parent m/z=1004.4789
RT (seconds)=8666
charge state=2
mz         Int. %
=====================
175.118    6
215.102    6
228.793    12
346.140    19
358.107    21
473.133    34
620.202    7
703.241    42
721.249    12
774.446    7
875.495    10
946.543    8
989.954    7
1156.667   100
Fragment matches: y1 at 175.118, y7 at 774.446, y8 at 875.495, y11 at 1156.667, b3 at 358.107, b4 at 473.133, b5 at 620.202, b6 at 721.249, b6-18 at 703.241, int. DV at 215.102
Top hit: C[+39.9949]DVDFTMPLATVSNTVVR [0.70]; or another sequence or form [0.30]

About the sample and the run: The origin of the sample is Caenorhabditis elegans. Proteolytic enzyme: trypsin. Instrument = Q Exactive HF; fragmentation = HCD.